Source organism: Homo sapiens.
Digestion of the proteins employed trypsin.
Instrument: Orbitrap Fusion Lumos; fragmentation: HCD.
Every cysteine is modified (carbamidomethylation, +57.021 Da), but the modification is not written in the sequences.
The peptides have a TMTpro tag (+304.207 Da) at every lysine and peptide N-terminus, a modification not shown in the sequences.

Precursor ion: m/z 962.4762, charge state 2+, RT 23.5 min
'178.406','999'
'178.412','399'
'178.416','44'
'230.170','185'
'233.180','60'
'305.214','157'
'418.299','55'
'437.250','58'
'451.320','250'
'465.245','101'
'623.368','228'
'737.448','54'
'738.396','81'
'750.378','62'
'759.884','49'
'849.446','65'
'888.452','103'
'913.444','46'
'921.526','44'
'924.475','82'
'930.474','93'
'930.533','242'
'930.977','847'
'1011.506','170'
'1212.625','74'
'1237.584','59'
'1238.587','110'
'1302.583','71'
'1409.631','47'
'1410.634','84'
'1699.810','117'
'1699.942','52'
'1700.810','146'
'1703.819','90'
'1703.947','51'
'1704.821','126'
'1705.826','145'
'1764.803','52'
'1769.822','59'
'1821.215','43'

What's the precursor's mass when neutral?
Mass (neutral) 1922.938 Da, computed as (m/z − 1.00728) × 2.

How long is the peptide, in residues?
The peptide has 11 residues.

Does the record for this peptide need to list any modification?
Yes: oxidation on M2.

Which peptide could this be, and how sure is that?
* CM[Oxidation]TTVSWDGDK (0.99)

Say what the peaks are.
y1+ = 451.320 | y3+ = 623.368 | y4+ = 738.396 | y5+ = 924.475 | y6+ = 1011.506 | b1+ = 465.245 | b5+ = 913.444 | b4-CH4SO+ = 750.378 | b5-CH4SO+ = 849.446 | b8-CH4SO+ = 1237.584 | b10-CH4SO+ = 1409.631 | a1+ = 437.250 | precursor-CH4SO++ = 930.474 | intact tag = 305.214

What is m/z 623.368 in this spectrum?
The ion at m/z 623.368 is y3+, corresponding to the last 3 residues (GDK), charge 1+.

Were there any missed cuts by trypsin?
None were missed.

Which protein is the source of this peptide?
Retinol-binding protein 1 (RBP1, P09455), residues 83 to 93.

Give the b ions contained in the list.
b1 and b5.